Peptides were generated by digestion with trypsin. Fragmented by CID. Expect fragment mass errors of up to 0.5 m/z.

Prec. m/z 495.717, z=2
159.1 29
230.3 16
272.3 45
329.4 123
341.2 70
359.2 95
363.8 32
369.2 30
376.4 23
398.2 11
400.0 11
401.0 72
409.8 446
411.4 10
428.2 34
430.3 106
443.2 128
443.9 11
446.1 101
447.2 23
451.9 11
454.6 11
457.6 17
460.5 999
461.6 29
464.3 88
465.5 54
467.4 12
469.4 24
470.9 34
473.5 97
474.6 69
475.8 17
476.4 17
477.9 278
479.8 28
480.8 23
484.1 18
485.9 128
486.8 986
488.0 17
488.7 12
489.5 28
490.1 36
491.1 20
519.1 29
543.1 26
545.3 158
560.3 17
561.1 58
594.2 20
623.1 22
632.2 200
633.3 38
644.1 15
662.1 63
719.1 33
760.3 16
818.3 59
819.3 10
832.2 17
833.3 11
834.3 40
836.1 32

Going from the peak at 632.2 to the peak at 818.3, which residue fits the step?
The step is 186.1; tryptophan (W) has residue mass 186.1 and matches it.

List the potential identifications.
1) GDWSDTGPR - 0.99

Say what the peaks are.
272.3 is y2; 329.4 is y3; 430.3 is y4; 545.3 is y5; 632.2 is y6; 818.3 is y7; 409.8 is y7++; 359.2 is b3; 446.1 is b4; 561.1 is b5; 662.1 is b6; 719.1 is b7; 341.2 is b3-H2O; 428.2 is b4-H2O; 543.1 is b5-H2O; 486.8 is precursor-H2O++; 159.1 is Imm-W; 447.2 is b4 M+1; 633.3 is y6 M+1; 819.3 is y7 M+1

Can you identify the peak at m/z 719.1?
Ion b7 is the peak at m/z 719.1: the first 7 residues (GDWSDTG), charge 1+.